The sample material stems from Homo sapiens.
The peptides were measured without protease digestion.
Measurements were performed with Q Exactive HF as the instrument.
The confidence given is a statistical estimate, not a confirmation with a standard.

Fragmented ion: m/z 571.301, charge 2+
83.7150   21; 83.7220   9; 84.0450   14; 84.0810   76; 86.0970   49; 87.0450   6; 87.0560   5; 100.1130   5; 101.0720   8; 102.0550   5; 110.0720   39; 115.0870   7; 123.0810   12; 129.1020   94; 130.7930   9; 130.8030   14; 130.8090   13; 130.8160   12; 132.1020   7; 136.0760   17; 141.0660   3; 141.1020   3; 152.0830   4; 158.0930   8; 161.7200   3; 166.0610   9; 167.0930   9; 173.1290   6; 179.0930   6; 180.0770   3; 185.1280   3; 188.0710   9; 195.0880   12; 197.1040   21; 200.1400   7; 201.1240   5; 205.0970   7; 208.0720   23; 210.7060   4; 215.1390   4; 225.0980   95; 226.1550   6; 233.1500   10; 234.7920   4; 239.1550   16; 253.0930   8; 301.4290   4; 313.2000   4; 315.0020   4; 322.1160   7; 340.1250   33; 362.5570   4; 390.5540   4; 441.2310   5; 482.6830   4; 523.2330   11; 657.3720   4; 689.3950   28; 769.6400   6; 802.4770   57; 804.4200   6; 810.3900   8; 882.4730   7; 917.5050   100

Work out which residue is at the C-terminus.
Leucine or isoleucine, symbol L/I.

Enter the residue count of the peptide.
Its length is 10 residues.

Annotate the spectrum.
132.1020  y(1)+
233.1500  y(2)+
689.3950  y(6)+
802.4770  y(7)+
917.5050  y(8)+
225.0980  b(2)+
340.1250  b(3)+
810.3900  b(7)+
215.1390  y(2)-H2O+
322.1160  b(3)-H2O+
197.1040  a(2)+
173.1290  int IS-CO
201.1240  int IS
253.0930  int HD
86.0970  imm L/I
87.0560  imm N
110.0720  imm H

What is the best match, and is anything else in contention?
1. SHDISRNVTL - 99%

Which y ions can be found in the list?
y1, y2, y6, y7 and y8.